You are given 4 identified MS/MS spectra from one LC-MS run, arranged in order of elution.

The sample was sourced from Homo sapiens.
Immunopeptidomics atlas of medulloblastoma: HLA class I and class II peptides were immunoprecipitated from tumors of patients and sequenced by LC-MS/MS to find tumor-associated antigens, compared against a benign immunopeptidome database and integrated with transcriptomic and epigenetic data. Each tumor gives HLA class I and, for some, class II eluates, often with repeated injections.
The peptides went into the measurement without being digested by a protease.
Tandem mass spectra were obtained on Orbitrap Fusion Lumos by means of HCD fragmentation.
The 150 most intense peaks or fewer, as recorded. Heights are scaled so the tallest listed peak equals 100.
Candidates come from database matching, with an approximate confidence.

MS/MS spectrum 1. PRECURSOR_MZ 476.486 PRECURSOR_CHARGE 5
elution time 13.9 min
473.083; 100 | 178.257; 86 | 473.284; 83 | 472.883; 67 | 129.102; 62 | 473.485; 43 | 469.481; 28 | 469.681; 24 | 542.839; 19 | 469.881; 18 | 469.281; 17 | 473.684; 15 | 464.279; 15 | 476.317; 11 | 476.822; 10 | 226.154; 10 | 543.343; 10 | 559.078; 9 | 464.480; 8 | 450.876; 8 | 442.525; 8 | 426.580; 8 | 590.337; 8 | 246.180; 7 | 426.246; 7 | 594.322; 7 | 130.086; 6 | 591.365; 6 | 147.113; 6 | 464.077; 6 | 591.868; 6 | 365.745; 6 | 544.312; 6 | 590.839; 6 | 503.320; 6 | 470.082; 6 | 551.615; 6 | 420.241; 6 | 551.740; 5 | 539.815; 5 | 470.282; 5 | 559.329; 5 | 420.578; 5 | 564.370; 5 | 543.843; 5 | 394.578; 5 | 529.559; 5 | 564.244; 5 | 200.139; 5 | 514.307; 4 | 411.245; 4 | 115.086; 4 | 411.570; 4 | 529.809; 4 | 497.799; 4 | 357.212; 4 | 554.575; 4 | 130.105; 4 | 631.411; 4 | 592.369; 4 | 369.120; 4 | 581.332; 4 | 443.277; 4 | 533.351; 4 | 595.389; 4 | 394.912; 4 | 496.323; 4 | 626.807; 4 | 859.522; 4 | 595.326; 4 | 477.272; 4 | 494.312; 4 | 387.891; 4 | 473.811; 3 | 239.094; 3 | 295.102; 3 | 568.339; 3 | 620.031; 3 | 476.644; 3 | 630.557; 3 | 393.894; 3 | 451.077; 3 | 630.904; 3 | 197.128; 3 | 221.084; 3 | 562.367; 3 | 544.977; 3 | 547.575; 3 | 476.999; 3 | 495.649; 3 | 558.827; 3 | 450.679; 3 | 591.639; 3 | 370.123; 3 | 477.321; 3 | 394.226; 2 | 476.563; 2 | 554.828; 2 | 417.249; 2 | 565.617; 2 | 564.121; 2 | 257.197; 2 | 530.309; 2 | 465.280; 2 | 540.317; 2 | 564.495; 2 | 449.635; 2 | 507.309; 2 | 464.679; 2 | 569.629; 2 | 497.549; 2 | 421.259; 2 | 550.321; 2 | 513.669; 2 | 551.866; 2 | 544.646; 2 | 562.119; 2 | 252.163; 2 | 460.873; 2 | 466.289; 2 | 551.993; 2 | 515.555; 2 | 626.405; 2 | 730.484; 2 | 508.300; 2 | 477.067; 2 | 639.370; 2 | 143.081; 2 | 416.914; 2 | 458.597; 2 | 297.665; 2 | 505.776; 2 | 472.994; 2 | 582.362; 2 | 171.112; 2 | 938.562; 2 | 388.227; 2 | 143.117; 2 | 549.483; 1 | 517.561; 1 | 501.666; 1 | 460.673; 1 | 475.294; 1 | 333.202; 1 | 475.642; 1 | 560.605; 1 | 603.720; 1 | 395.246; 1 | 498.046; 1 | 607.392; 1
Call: EPKKEVKKETPPKEVKKEVK
Probability correct: 0.90
Competing matches: n/a
Modified residues: none; Formula: C107H188N28O32; Calculated mass: 2377.3944 Da; Organism: Homo sapiens; Neutral mass: 2377.394 Da
Labelled peaks: 129.10 is y1-H2O, 130.09 is y1-NH3, 130.11 is y1-H2O M+1, 147.11 is y1, 246.18 is y2, 252.16 is y4^2+, 297.67 is b5-H2O^2+, 357.21 is y3-H2O, 365.75 is y6^2+, 394.58 is y10^3+, 394.91 is y10^3+ M+1, 395.25 is y10^3+ M+2, 411.25 is b7-H2O^2+, 421.26 is y7-H2O^2+, 450.68 is y19^5+, 450.88 is y19^5+ M+1, 451.08 is y19^5+ M+2, 472.88 is precursor-H2O^5+, 473.08 is precursor-NH3^5+, 473.28 is precursor-NH3^5+ M+1, 473.49 is precursor-NH3^5+ M+2, 473.68 is precursor-NH3^5+ M+3, 494.31 is y8^2+, 503.32 is y4, 539.82 is b9-H2O^2+, 540.32 is b9-H2O^2+ M+1, 542.84 is y9^2+, 543.34 is y9^2+ M+1, 543.84 is y9^2+ M+2, 550.32 is b14^3+, 582.36 is y10-H2O^2+, 590.34 is b10-H2O^2+, 590.84 is b10-H2O^2+ M+1, 591.37 is y10^2+, 591.87 is y10^2+ M+1, 592.37 is y10^2+ M+2, 594.32 is b5-H2O, 595.33 is b5-H2O M+1, 631.41 is y5, 730.48 is y6, 859.52 is y7, 938.56 is b16^2+

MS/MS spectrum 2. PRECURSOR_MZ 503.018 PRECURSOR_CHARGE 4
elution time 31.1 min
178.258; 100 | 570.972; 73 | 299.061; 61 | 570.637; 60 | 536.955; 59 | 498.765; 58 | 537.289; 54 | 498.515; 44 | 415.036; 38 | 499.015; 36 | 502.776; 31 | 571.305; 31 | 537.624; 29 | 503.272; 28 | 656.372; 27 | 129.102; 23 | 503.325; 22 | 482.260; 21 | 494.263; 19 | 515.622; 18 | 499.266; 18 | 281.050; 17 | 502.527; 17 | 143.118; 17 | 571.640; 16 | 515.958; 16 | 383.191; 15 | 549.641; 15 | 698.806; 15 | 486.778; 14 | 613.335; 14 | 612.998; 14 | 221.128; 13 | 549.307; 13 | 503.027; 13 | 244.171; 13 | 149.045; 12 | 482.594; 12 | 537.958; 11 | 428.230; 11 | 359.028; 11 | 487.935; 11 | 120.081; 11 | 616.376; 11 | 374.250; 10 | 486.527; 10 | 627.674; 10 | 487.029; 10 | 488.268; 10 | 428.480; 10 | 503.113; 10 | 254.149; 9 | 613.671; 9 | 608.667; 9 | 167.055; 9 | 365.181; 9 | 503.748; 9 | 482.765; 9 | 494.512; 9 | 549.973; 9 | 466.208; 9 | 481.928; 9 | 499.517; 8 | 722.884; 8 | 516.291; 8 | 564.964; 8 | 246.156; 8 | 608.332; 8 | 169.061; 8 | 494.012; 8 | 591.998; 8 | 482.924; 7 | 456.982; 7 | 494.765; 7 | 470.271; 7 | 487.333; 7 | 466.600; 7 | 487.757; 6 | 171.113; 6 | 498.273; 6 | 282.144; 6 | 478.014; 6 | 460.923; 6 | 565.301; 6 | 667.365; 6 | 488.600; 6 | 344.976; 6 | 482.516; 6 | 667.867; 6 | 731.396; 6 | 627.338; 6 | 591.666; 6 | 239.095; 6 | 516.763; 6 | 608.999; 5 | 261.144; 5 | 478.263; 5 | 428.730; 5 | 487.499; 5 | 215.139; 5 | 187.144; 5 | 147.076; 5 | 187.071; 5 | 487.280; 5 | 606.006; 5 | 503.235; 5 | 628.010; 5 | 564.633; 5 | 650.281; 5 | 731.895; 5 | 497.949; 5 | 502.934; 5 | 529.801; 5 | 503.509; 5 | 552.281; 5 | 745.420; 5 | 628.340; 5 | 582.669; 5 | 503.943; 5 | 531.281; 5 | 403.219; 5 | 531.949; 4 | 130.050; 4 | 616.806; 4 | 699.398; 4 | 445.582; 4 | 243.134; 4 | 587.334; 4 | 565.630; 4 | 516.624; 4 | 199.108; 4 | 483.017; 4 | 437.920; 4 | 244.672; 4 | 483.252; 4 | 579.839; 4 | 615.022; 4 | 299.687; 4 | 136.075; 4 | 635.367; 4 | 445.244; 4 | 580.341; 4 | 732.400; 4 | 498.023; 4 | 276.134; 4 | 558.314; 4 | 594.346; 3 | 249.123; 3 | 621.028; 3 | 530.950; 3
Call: EGLTFQM[Oxidation]KKNAEELKAR
Probability correct: 0.99
Competing matches: n/a
Modified residues: oxidation on M7; Formula: C86H145N25O28S; Calculated mass: 2008.0412 Da; Organism: Homo sapiens; Neutral mass: 2008.043 Da
Labelled peaks: 120.08 is imm. F, 169.06 is b2-H2O, 187.07 is b2, 244.17 is y4^2+, 244.67 is y4^2+ M+1, 246.16 is y2, 282.14 is b3-H2O, 299.69 is y5-H2O^2+, 374.25 is y3, 383.19 is b4-H2O, 428.23 is y14^4+, 428.48 is y14^4+ M+1, 428.73 is y14^4+ M+2, 445.24 is y11^3+, 445.58 is y11^3+ M+1, 487.33 is y4, 487.94 is y12^3+, 488.27 is y12^3+ M+1, 488.60 is y12^3+ M+2, 498.52 is precursor-H2O^4+, 498.77 is precursor-NH3^4+, 499.02 is precursor-NH3^4+ M+1, 499.27 is precursor-NH3^4+ M+2, 499.52 is precursor-NH3^4+ M+3, 529.80 is y9^2+, 536.96 is y13^3+, 537.29 is y13^3+ M+1, 537.62 is y13^3+ M+2, 537.96 is y13^3+ M+3, 570.64 is y14^3+, 570.97 is y14^3+ M+1, 571.31 is y14^3+ M+2, 571.64 is y14^3+ M+3, 608.33 is y15^3+, 608.67 is y15^3+ M+1, 609.00 is y15^3+ M+2, 616.38 is y5, 627.34 is y16^3+, 627.67 is y16^3+ M+1, 628.01 is y16^3+ M+2, 628.34 is y16^3+ M+3, 635.37 is y11-CH4SO^2+, 667.37 is y11^2+, 667.87 is y11^2+ M+1, 699.40 is y12-CH4SO^2+, 722.88 is y12-NH3^2+, 731.40 is y12^2+, 731.90 is y12^2+ M+1, 732.40 is y12^2+ M+2, 745.42 is y6

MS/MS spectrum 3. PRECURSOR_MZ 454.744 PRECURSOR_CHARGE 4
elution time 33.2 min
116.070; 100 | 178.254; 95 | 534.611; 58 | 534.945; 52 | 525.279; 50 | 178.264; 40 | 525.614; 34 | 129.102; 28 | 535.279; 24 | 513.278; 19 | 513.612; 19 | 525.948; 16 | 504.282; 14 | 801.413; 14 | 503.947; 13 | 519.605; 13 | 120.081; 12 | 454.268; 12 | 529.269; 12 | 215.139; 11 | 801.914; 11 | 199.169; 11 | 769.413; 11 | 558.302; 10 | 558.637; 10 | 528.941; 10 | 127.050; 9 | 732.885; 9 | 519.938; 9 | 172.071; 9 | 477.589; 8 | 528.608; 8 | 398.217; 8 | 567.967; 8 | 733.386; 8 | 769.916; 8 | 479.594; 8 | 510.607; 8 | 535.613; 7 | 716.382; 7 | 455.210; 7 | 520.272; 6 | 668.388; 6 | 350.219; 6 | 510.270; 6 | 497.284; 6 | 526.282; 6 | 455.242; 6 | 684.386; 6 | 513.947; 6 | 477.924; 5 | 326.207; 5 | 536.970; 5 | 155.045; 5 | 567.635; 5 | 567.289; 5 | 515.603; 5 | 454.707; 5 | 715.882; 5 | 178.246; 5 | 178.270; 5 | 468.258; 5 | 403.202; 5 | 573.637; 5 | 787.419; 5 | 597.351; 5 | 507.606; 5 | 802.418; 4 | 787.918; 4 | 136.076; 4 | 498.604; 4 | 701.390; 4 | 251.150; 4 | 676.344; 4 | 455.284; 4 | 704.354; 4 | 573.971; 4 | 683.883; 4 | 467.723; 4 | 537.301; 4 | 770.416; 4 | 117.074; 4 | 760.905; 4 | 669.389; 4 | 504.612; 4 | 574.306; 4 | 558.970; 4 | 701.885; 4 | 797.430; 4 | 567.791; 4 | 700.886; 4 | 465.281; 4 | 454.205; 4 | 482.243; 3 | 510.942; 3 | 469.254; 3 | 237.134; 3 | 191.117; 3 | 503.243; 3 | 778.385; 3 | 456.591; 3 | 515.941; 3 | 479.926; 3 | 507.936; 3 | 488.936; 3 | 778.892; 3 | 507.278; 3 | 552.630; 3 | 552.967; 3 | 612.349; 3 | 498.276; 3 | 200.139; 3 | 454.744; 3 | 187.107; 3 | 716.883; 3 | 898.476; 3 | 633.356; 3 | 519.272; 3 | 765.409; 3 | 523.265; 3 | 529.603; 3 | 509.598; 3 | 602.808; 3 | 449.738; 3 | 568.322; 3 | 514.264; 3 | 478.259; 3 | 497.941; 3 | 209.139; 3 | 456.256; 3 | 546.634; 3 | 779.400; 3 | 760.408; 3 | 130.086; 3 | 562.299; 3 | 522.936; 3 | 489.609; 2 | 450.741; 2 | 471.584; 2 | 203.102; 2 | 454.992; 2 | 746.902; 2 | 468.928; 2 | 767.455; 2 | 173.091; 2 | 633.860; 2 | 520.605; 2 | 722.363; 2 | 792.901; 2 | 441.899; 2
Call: GNTM[Oxidation]RKTEAKAFLHVP
Probability correct: 0.99
Competing matches: n/a
Modified residues: oxidation on M4; Formula: C79H130N24O23S; Calculated mass: 1814.9461 Da; Organism: Homo sapiens; Neutral mass: 1814.947 Da
Labelled peaks: 116.07 is y1, 117.07 is y1 M+1, 120.08 is imm. F, 155.05 is b2-NH3, 172.07 is b2, 215.14 is y2, 350.22 is internal-LHV, 398.22 is internal-FLH, 403.20 is b7^2+, 454.74 is precursor^4+, 454.99 is precursor^4+ M+1, 465.28 is y4, 467.72 is b8^2+, 469.25 is internal-AFLH, 497.28 is internal-FLHV, 503.24 is b9^2+, 534.61 is b14^3+, 534.95 is b14^3+ M+1, 535.28 is b14^3+ M+2, 535.61 is b14^3+ M+3, 567.29 is b10^2+, 567.64 is b15^3+, 567.79 is b10^2+ M+1, 567.97 is b15^3+ M+1, 602.81 is b11^2+, 612.35 is y5, 676.34 is b12^2+, 704.35 is b6, 732.89 is b13^2+, 733.39 is b13^2+ M+1, 792.90 is b14-NH3^2+, 801.41 is b14^2+, 801.91 is b14^2+ M+1, 802.42 is b14^2+ M+2

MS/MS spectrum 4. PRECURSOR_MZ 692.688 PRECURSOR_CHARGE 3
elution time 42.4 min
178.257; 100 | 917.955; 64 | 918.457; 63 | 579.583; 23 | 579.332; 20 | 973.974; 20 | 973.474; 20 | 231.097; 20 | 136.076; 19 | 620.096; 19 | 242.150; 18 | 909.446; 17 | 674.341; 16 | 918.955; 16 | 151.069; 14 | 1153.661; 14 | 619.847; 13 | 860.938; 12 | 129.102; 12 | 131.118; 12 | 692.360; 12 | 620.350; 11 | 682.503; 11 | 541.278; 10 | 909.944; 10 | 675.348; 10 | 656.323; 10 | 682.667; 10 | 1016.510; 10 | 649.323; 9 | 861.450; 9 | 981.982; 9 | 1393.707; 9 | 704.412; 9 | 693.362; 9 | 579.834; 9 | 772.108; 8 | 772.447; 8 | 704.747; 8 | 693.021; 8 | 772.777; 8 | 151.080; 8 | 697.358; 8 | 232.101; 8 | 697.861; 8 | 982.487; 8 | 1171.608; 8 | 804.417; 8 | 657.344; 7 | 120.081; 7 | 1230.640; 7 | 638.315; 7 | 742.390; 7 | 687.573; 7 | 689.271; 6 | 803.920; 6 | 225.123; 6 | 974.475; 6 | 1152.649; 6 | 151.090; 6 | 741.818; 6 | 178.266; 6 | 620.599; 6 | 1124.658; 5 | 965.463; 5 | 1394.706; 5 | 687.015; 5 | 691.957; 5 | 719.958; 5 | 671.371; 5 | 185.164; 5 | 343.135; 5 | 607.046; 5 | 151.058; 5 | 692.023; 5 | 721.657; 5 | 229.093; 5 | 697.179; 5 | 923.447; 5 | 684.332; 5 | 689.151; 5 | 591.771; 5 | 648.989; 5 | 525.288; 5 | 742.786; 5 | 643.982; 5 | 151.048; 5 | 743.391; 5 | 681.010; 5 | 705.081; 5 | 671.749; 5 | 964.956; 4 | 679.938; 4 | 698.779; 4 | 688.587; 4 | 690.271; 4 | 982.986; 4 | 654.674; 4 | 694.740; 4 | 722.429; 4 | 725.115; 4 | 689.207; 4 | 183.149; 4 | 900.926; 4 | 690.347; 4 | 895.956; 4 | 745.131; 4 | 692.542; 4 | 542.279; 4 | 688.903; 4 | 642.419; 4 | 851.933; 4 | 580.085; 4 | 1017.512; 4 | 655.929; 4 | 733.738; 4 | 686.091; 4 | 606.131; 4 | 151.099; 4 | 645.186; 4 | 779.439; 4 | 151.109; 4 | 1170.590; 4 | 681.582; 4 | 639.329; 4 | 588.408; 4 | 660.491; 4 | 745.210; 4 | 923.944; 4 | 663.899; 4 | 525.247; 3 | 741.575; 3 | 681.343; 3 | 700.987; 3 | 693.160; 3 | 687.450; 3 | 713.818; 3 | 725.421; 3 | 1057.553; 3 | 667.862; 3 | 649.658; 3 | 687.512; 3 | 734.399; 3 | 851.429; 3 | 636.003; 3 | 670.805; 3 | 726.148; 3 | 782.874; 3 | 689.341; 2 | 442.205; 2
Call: LQNNNVYTIAKRNVEGQD
Probability correct: 0.90
Competing matches: n/a
Modified residues: none; Formula: C87H142N28O31; Calculated mass: 2075.0396 Da; Organism: Homo sapiens; Neutral mass: 2075.042 Da
Labelled peaks: 136.08 is imm. Y, 225.12 is b2-NH3, 242.15 is b2, 343.14 is internal-NNN, 442.21 is internal-NNNV, 687.02 is precursor-NH3^3+, 697.36 is y12^2+, 697.86 is y12^2+ M+1, 803.92 is y14^2+, 804.42 is y14^2+ M+1, 851.93 is y15-H2O^2+, 860.94 is y15^2+, 909.45 is y16-NH3^2+, 909.94 is y16-NH3^2+ M+1, 917.96 is y16^2+, 918.46 is y16^2+ M+1, 918.96 is y16^2+ M+2, 973.47 is y17-NH3^2+, 973.97 is y17-NH3^2+ M+1, 974.48 is y17-NH3^2+ M+2, 981.98 is y17^2+, 982.49 is y17^2+ M+1, 982.99 is y17^2+ M+2, 1016.51 is y9, 1017.51 is y9 M+1, 1230.64 is y11, 1393.71 is y12, 1394.71 is y12 M+1